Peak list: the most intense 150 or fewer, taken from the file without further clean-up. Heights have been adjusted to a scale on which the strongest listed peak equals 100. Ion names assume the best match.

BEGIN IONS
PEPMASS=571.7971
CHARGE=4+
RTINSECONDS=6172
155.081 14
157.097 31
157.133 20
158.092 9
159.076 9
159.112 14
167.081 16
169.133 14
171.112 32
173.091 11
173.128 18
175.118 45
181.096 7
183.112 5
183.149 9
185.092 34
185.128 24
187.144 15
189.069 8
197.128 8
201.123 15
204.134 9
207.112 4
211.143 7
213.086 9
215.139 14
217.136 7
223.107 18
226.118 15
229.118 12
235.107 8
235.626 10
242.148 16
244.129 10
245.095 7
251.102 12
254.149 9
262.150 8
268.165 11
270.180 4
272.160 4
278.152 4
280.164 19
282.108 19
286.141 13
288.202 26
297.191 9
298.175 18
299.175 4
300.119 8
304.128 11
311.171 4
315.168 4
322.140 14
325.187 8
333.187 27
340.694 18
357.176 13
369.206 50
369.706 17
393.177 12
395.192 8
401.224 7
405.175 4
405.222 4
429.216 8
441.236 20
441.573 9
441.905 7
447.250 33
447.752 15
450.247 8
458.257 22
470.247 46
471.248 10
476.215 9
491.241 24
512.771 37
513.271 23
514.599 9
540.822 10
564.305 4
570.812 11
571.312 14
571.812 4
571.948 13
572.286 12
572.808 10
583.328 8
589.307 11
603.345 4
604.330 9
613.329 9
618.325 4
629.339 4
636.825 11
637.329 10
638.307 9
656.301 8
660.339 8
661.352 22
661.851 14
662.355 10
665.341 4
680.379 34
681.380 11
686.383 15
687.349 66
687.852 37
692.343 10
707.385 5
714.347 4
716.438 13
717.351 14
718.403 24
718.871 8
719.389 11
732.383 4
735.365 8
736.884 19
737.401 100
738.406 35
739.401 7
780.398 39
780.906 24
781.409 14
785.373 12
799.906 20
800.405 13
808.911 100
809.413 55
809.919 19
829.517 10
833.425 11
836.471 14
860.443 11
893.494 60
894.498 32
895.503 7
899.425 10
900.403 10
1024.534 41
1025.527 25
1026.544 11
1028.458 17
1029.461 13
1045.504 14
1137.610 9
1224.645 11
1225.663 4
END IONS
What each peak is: y7 (737.40), y9 (893.49), y7^2+ (369.21), y4 (470.25), y1 (175.12), y10 (1024.53), y10^2+ (512.77), y7 M+1 (738.41), y6 (680.38), y9^2+ (447.25), y9 M+1 (894.50), y3 (333.19), b2 (185.13), y10^2+ M+1 (513.27), y13^2+ (661.35), a2 (157.13), y13^3+ (441.24), int PSI-H2O (280.16), int DPS-H2O (282.11), y6^2+ (340.69), int PSI (298.18), y7^2+ M+1 (369.71), int AGL (242.15), y9^2+ M+1 (447.75), int ASY (322.14), y13^2+ M+1 (661.85), b8-H2O (717.35), y8 (836.47), int GLD (286.14), int AGLD (357.18), int ASYA (393.18), int ASY-H2O (304.13), y12 (1224.65), y6 M+1 (681.38), y7-H2O (719.39), int GPI (268.17), y4^2+ (235.63), y4 M+1 (471.25), y13^2+ M+2 (662.36), y13^3+ M+1 (441.57), b3-H2O (254.15), y1-NH3 (158.09), y11 (1137.61), int DPS (300.12), y5 (583.33), b7-H2O (660.34), y2 (262.15), b8 (735.37), int PSIM (429.22), y14^2+ (718.87), y9 M+2 (895.50), y13^3+ M+2 (441.91), int GPIH (405.22), b3 (272.16), int PSI M+1 (299.18), int GVGP (311.17)
ID: IASYATAGLDPSIMGVGPIHASR (99%)
Modifications: none
Error: -3.9 ppm
Matched intensity: 44%
Order not fixed by the main ion series: I1-A2, Y4-G8
Probable second peptide in the scan: VGSVTARPDDFLPWR (3+, m/z 572.63): b2 (157.10), b3 (244.13), y5 (718.40), y6 (833.43), y8 (1045.50)

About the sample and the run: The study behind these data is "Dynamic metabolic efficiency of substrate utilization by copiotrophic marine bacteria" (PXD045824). Species in the dataset: Alteromonas macleodii and Ruegeria pomeroyi DSS-3. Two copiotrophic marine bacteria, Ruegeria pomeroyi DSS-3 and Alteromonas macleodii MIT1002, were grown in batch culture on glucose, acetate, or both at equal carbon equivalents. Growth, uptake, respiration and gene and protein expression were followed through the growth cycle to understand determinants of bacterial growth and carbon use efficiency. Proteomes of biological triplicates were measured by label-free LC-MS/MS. Sample conditions: strain: DSS-3; material: cells; medium: acetate. The peptides result from digestion with trypsin. Which instrument? Orbitrap Fusion.